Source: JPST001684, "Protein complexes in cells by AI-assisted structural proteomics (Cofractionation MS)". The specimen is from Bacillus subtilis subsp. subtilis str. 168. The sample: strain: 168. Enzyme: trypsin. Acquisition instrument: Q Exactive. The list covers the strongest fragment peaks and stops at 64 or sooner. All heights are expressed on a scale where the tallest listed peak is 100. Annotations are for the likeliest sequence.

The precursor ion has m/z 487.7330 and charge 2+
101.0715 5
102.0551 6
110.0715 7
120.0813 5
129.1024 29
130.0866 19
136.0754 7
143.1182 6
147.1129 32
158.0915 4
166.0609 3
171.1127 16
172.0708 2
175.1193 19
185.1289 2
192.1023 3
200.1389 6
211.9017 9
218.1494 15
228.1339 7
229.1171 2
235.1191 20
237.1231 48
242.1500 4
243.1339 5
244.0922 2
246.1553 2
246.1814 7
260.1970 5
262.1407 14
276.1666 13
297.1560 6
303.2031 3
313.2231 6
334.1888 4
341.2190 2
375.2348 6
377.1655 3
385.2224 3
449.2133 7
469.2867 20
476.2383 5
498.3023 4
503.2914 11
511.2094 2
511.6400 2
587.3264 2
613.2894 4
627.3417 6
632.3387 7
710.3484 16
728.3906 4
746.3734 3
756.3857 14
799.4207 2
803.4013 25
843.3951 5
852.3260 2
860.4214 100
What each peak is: 110.07 (immonium H); 129.10 (y1-H2O+); 130.09 (y1-NH3+); 136.08 (immonium Y); 147.11 (y1+); 237.12 (a2+); 262.14 (y2+); 334.19 (internal-PHV); 377.17 (y3+); 449.21 (internal-PHVD); 476.24 (y4+); 613.29 (y5+); 710.35 (y6+)
Candidates:
- TYPHVDDK | firm, 99%
Mods: none
Calculated mass: 973.4505 Da
Residues the ladder does not order: T1-Y2